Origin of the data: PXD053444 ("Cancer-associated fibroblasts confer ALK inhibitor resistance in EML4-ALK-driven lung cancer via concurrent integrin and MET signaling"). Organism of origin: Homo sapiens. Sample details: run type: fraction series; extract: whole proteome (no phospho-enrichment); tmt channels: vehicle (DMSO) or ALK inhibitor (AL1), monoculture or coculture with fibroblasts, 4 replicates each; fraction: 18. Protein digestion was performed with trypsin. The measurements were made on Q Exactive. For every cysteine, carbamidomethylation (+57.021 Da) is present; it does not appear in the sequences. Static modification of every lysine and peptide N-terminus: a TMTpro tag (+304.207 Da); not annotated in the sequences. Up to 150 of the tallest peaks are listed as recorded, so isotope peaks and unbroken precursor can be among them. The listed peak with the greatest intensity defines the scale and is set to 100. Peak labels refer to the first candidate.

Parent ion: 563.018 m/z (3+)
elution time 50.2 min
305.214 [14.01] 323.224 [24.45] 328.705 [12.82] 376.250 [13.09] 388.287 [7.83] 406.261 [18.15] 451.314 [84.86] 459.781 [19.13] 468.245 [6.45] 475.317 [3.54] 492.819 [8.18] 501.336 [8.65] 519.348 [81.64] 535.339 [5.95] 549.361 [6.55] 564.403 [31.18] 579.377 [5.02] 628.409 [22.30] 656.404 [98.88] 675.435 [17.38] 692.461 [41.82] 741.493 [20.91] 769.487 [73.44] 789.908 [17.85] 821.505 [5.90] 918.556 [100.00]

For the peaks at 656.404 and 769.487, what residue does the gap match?
The spacing comes out at 113.083. That corresponds to leucine or isoleucine (L/I), residue mass 113.084.

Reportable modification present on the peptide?
None.

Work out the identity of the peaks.
305.214 -> tag ion; 328.705 -> b3^2; 406.261 -> b1; 451.314 -> y1; 459.781 -> y5^2; 468.245 -> int(LPEQ); 501.336 -> b2-H2O; 519.348 -> b2; 628.409 -> a3; 656.404 -> b3; 675.435 -> y3-NH3; 692.461 -> y3; 741.493 -> a4; 769.487 -> b4; 821.505 -> y4; 918.556 -> y5

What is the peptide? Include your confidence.
1. TIHLPEQLK: 99%

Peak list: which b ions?
b1, b2, b3 and b4.

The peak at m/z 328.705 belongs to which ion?
Ion: b3^2. m/z: 328.705. Corresponds to the first 3 residues (TIH), charge 2+.

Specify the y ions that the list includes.
y1, y3, y4 and y5.